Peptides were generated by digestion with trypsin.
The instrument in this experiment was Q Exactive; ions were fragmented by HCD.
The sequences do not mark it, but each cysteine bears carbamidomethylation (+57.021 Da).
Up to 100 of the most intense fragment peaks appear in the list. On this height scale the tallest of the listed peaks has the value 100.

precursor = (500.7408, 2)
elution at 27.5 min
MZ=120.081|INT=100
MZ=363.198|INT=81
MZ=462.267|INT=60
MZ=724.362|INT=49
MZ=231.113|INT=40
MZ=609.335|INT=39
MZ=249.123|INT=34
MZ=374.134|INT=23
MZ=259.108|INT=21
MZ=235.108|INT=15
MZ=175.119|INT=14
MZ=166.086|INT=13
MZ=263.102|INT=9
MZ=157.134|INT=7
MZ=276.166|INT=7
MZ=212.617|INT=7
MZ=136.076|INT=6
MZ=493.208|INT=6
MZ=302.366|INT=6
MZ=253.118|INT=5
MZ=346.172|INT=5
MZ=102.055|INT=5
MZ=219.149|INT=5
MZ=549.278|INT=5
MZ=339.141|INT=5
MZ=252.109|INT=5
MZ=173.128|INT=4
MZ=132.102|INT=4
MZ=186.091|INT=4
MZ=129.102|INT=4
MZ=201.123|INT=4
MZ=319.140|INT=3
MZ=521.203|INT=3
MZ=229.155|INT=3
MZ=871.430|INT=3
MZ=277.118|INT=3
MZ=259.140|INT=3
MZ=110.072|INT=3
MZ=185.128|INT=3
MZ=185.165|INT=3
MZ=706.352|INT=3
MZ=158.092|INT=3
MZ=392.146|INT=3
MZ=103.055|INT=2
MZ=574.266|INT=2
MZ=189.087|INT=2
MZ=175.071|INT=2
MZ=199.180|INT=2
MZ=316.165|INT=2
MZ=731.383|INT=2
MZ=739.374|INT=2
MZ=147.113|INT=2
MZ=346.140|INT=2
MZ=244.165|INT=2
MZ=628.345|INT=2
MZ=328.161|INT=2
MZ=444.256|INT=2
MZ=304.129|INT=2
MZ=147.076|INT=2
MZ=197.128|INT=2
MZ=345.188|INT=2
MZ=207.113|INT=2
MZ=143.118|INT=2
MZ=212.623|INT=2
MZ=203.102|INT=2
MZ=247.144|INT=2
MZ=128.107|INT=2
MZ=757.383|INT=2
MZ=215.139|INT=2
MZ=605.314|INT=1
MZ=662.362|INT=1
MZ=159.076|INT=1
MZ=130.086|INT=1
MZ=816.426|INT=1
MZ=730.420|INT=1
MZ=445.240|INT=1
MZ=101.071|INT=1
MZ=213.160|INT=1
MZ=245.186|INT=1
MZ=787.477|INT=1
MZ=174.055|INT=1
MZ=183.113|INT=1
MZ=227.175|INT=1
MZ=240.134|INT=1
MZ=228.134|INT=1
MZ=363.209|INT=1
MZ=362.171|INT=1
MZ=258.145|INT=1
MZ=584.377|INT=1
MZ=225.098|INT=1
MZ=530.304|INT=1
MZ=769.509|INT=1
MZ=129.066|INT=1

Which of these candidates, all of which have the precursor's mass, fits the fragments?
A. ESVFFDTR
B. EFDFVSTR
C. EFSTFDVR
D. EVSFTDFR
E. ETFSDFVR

Candidate B: EFDFVSTR.

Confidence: 0.99
What each peak is: 175.119 = y1, 276.166 = y2, 363.198 = y3, 462.267 = y4, 609.335 = y5, 724.362 = y6, 871.430 = y7, 277.118 = b2, 392.146 = b3, 158.092 = y1-NH3, 259.140 = y2-NH3, 345.188 = y3-H2O, 346.172 = y3-NH3, 444.256 = y4-H2O, 445.240 = y4-NH3, 706.352 = y6-H2O, 259.108 = b2-H2O, 374.134 = b3-H2O, 521.203 = b4-H2O, 102.055 = a1, 249.123 = a2, 189.087 = ST internal, 219.149 = FV-CO internal, 235.108 = FD-CO internal, 247.144 = FV internal, 263.102 = FD internal, 362.171 = DFV internal, 120.081 = Imm-F